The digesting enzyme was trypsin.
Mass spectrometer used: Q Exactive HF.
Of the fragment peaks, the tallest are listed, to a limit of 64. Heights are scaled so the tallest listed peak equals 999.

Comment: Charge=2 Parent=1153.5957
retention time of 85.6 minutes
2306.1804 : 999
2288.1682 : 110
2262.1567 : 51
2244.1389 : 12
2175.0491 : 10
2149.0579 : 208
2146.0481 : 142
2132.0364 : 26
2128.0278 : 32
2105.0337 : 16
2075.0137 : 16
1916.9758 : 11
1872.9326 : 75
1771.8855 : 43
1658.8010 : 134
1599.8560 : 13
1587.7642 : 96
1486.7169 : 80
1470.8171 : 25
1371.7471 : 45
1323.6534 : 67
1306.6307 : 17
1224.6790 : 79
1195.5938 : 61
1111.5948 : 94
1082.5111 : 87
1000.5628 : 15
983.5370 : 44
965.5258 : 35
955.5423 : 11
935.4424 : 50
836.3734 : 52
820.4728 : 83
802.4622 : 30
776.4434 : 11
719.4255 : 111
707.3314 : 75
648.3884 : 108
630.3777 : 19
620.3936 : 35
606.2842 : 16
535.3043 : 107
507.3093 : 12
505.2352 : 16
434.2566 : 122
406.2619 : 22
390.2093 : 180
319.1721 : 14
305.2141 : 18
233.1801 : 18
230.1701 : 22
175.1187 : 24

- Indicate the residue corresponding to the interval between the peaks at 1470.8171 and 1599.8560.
  The observed gap, 129.0389, agrees with the residue mass of glutamate (E), 129.0426.

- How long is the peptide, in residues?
  Residue count: 18.

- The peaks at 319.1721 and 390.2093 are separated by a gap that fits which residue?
  The residue mass of alanine (A) is 71.0371, which matches the gap of 71.0372.

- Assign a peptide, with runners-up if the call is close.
  [TMTpro]-ETIATYQLFVETTDASGR
Assignment confidence: 99%
Close rivals: -

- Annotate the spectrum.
  y1	175.1187
tag ion	305.2141
y3	319.1721
y4	390.2093
a1	406.2619
b1	434.2566
y5	505.2352
a2	507.3093
b2	535.3043
y6	606.2842
a3	620.3936
b3-H2O	630.3777
b3	648.3884
y7	707.3314
b4	719.4255
b5-H2O	802.4622
b5	820.4728
y8	836.3734
y9	935.4424
a6	955.5423
b6-H2O	965.5258
b6	983.5370
y10	1082.5111
b7	1111.5948
y11	1195.5938
b8	1224.6790
y12-NH3	1306.6307
y12	1323.6534
b9	1371.7471
b10	1470.8171
y13	1486.7169
y14	1587.7642
b11	1599.8560
y15	1658.8010
y16	1771.8855
y17	1872.9326
b14	1916.9758
precursor	2306.1804

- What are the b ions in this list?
  b1, b2, b3, b4, b5, b6, b7, b8, b9, b10, b11 and b14.

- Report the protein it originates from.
  Cadherin-13 (Cdh13, F1M7X3), residues 236 to 253.

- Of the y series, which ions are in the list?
  y1, y3, y4, y5, y6, y7, y8, y9, y10, y11, y12, y13, y14, y15, y16 and y17.